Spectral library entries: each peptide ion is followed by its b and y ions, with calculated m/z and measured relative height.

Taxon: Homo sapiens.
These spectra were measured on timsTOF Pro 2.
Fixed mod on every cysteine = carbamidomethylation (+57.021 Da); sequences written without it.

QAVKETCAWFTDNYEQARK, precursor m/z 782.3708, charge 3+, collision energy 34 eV
- 611.290: 851 (b10++)
- 776.348: 974 (b13++)
- 888.424: 1000 (b8)
- 908.458: 965 (y7)
- 1023.485: 860 (y8)
- 1023.971: 737 (y16++)
- 1124.533: 588 (y9)
- 1221.572: 614 (b10)
- 1437.647: 184 (b12)

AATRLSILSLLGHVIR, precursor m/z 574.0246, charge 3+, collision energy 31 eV
- 262.669: 697 (y4++)
- 387.271: 634 (y3)
- 400.230: 120 (b4)
- 447.780: 423 (y8++)
- 581.352: 634 (y5)
- 600.346: 360 (b6)
- 694.436: 777 (y6)
- 713.430: 640 (b7)
- 807.520: 269 (y7)
- 825.015: 417 (y15++)
- 826.515: 674 (b8)
- 894.552: 1000 (y8)
- 913.547: 263 (b9)
- 1007.636: 428 (y9)
- 1026.631: 274 (b10)

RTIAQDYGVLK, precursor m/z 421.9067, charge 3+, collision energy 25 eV
- 258.156: 317 (b2)
- 260.197: 173 (y2)
- 359.265: 256 (y3)
- 371.240: 1000 (b3)
- 416.287: 381 (y4)
- 442.277: 871 (b4)
- 570.336: 148 (b5)
- 579.350: 243 (y5)
- 685.363: 537 (b6)
- 694.377: 171 (y6)
- 822.436: 328 (y7)
- 893.473: 245 (y8)
- 905.448: 230 (b8)
- 1004.516: 47 (b9)

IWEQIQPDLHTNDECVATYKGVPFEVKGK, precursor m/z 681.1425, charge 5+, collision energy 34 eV
- 204.134: 702 (y2)
- 300.171: 842 (b2)
- 332.229: 1000 (y3)
- 402.734: 127 (y7++)
- 429.213: 583 (b3)
- 431.298: 469 (y4)
- 557.272: 342 (b4)
- 560.340: 303 (y5)
- 626.358: 540 (y11++)
- 670.356: 465 (b5)
- 676.882: 478 (y12++)
- 681.346: 658 (b11++)
- 707.409: 553 (y6)
- 712.401: 838 (y13++)
- 761.935: 601 (y14++)
- 798.414: 320 (b6)
- 804.461: 588 (y7)
- 841.950: 320 (y15++)
- 895.467: 272 (b7)
- 903.530: 114 (y8)
- 906.472: 259 (y16++)
- 940.418: 662 (b15++)
- 960.551: 346 (y9)
- 1021.007: 342 (y18++)
- 1088.646: 399 (y10)
- 1157.526: 575 (b19++)
- 1421.679: 320 (b24++)

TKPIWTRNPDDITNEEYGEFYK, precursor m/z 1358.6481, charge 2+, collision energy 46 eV
- 643.309: 916 (y5)
- 935.415: 972 (y7)
- 1209.637: 338 (b10)
- 1392.632: 1000 (y11)
- 1437.749: 704 (b12)

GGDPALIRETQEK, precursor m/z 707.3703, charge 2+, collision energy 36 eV
- 276.155: 366 (y2)
- 327.130: 1000 (b4)
- 398.167: 929 (b5)
- 404.214: 625 (y3)
- 505.262: 919 (y4)
- 511.251: 544 (b6)
- 624.335: 714 (b7)
- 634.304: 759 (y5)
- 780.436: 482 (b8)
- 790.405: 839 (y6)
- 903.489: 768 (y7)
- 909.479: 581 (b9)
- 1010.527: 938 (b10)
- 1016.573: 339 (y8)
- 1087.611: 402 (y9)
- 1138.585: 982 (b11)
- 1267.628: 562 (b12)